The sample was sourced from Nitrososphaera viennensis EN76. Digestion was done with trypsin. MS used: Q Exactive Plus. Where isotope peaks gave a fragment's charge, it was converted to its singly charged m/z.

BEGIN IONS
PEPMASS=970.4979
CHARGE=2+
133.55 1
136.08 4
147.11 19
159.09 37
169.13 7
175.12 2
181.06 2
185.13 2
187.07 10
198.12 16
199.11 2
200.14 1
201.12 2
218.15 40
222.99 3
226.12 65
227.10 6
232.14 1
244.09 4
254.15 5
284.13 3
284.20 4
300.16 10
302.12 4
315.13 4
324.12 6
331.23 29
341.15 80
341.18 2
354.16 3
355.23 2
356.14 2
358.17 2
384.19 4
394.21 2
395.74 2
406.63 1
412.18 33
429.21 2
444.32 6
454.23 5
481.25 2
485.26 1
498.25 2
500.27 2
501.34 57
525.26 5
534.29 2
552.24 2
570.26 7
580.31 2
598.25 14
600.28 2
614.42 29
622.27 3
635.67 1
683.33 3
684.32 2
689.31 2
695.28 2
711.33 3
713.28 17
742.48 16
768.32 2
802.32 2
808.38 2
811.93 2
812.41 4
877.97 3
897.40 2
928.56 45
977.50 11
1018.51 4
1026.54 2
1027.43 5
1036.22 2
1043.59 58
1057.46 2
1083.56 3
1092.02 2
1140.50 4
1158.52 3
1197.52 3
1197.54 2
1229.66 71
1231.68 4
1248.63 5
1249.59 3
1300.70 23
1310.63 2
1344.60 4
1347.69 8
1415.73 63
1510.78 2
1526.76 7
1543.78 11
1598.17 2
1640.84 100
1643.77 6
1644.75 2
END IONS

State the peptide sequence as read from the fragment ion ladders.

The precursor sits at m/z 970.4979 with charge 2+, so the neutral mass is 1938.981 Da.

The y series goes from the C-terminus, and its starting value is water plus a proton (19.018):
y1 147.11: +128.09 = K
y2 218.15: +71.04 = A
y3 331.23: +113.08 = L/I
y4 444.32: +113.09 = L/I
y5 501.34: +57.02 = G
y6 614.42: +113.08 = L/I
y7 742.48: +128.06 = Q
y8 928.56: +186.08 = W
y9 1043.59: +115.03 = D
y10 1229.66: +186.07 = W
y11 1300.70: +71.04 = A
y12 1415.73: +115.03 = D
y13 1543.78: +128.05 = Q
y14 1640.84: +97.06 = P
Step from the final y ion to the whole peptide (MH+): 299.15 = a gap (could be L/I + W, in either order)

The b-ion series, read from the N-terminus, with a start of 1.007 (one proton):
b ion 187.07: +186.06 = a gap (could be W, or A + D, or E + G, in either order)
b ion 300.16: +113.09 = L/I
b ion 525.26: +225.10 = a gap (could be P + Q, in either order)
b ion 711.33: +186.07 = a gap (could be W, or A + D, or E + G, in either order)

Partial sequence: <186.06>LPQDAWDWQLGLLAK. Mass does not tell L from I, so L stands for either.

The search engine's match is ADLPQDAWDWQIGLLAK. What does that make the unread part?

AD accounts for the 186.06 gap (calc. 186.064).
The whole peptide comes to 1938.984 Da, against 1938.981 measured.

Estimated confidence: almost certain
Explained peaks: y1 147.11, y2 218.15, y3 331.23, y4 444.32, y5 501.34, y6 614.42, y7 742.48, y8 928.56, y9 1043.59, y10 1229.66, y11 1300.70, y12 1415.73, y13 1543.78, y14 1640.84, b2 187.07, b3 300.16, b5 525.26, b7 711.33, y2-18 200.14, y2-17 201.12, y13-17 1526.76, y14-17^2 812.41, a7 683.33, int LA 185.13, int PQ-28 198.12, int PQ 226.12, int QD 244.09, int IGL 284.20, int WD 302.12, int QDA 315.13, int PQD 341.15, int PQDA 412.18, int DLPQ 454.23, W immonium 159.09